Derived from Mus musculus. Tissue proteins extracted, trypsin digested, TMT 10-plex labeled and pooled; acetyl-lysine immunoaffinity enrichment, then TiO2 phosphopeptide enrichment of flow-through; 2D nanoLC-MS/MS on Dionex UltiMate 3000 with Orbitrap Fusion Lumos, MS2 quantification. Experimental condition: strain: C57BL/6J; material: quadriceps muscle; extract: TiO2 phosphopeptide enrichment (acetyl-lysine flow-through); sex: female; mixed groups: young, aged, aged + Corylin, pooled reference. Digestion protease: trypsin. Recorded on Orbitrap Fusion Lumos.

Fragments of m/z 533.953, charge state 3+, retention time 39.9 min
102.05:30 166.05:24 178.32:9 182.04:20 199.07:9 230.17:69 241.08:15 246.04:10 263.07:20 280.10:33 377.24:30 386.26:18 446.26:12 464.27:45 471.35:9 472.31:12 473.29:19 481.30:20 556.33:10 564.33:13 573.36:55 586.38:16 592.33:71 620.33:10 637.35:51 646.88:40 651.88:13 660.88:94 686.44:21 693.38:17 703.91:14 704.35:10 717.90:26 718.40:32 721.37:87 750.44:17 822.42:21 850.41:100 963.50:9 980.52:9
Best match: (+229.16)-FSQEEIK(+229.16)NM(+15.99)
Probability: 0.99
Modified residues: a TMT 6/10/11-plex tag on the N-terminus, a TMT 6/10/11-plex tag on K7 and oxidation on M9 | Formula: C64[13C]8H116N14[15N]2O22S | Theoretical neutral mass: 1598.8380 Da | Cleavages seen: 8 of 8 | Precursor neutral mass: 1598.837 Da | Termini: one end was not made by the enzyme | Order taken from the database: none
Fragment annotation: 102.05 = imm E, 166.05 = y1, 230.17 = cleaved tag, 263.07 = y2-NH3, 280.10 = y2, 377.24 = b1, 446.26 = b2-H2O, 464.27 = b2, 471.35 = IK(+229.16) internal, 472.31 = K(+229.16)N internal, 564.33 = a3, 573.36 = y3-CH4SO, 592.33 = b3, 620.33 = y3-NH3, 637.35 = y3, 651.88 = b7-H2O 2+, 660.88 = b7 2+, 686.44 = y4-CH4SO, 693.38 = a4, 704.35 = b4-NH3, 717.90 = b8 2+, 721.37 = b4, 750.44 = y4, 822.42 = a5, 850.41 = b5, 963.50 = b6